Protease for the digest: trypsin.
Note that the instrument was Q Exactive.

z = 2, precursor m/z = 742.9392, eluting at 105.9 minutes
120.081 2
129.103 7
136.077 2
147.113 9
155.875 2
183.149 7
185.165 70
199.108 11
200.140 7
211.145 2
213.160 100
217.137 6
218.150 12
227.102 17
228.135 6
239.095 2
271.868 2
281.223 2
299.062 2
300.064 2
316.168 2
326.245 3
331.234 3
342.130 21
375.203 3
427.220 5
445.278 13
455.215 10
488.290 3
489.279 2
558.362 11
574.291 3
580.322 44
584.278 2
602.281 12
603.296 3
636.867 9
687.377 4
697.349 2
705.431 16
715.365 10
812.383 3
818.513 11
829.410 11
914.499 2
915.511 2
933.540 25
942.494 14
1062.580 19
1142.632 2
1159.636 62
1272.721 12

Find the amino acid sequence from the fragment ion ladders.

The precursor appears at m/z 742.9392 with charge 2+; its neutral mass is 1483.864 Da.

The y series goes from the C-terminus, and its starting value is water plus a proton (19.018):
y1 147.113: +128.095 = K
y2 218.150: +71.037 = A
y3 331.234: +113.084 = L/I
y4 445.278: +114.044 = N
y5 558.362: +113.084 = L/I
y6 705.431: +147.069 = F
y7 818.513: +113.082 = L/I
y8 933.540: +115.027 = D
y9 1062.580: +129.040 = E
y10 1159.636: +97.056 = P
y11 1272.721: +113.085 = L/I
End of the y ladder to MH+: 212.15 = a gap, perhaps L/I + V

b series read N-terminus first; origin at a proton (1.007):
b2 213.160: +212.153 = a gap, perhaps L/I + V
b3 326.245: +113.085 = L/I

That gives [gap 212.153]LPEDLFLNLAK; these steps do not settle the rest. L stands for leucine or isoleucine, which have the same mass.

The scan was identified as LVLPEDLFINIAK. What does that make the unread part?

The gap of 212.153 is LV, calculated 212.152.
The whole peptide comes to 1483.865 Da, against 1483.864 measured.

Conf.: very strong, 99%
Peak identities: y1 147.11 | y2 218.15 | y3 331.23 | y4 445.28 | y5 558.36 | y6 705.43 | y7 818.51 | y8 933.54 | y9 1062.58 | y10 1159.64 | y10^2 580.32 | y11 1272.72 | y11^2 636.87 | b2 213.16 | b3 326.25 | y1-H2O 129.10 | y2-H2O 200.14 | a2 185.17 | internal-LP-CO 183.15 | internal-PE-CO 199.11 | internal-LP 211.15 | internal-PE 227.10 | internal-IN 228.14 | internal-PED 342.13 | internal-FIN 375.20 | internal-LPED 455.22 | internal-LFIN 488.29 | internal-PEDLF 602.28 | internal-PEDLFI 715.37 | immonium F 120.08